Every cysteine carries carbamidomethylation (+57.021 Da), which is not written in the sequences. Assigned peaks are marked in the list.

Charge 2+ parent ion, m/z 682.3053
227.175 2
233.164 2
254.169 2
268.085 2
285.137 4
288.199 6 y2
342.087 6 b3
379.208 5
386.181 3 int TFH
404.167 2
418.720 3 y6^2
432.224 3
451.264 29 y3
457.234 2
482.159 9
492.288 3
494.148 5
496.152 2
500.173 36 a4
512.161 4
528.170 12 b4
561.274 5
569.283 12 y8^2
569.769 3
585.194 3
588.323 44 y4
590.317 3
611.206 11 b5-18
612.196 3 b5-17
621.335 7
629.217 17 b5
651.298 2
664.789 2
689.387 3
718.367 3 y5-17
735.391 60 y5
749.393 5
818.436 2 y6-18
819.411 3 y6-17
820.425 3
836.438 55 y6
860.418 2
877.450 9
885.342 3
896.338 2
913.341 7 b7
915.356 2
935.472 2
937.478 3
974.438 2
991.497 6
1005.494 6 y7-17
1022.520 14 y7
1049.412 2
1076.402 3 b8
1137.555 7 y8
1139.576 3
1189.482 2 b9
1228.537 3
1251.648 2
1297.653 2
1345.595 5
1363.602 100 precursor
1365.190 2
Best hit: [-17.0265]-QDDWTFHYLR - almost certain
PTMs: cyclisation to pyroglutamate on the N-terminus
Elemental formula: C64H82N16O18
Theoretical neutral mass: 1362.5993 Da
Precursor error: -2.4 ppm
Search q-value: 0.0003
Measured neutral mass: 1362.596 Da
Order not shown by the fragments: Q1-D2

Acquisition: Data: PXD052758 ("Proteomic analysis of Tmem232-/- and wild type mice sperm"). Sample origin: Mus musculus. Experimental condition: material: sperm from caudal epididymis; time: 8 weeks old; multiplexed genotypes: Tmem232 knockout and wild type. enzyme=trypsin. The instrument was timsTOF Pro. Fragment peaks have been charge-reduced to 1+ wherever their charge could be determined.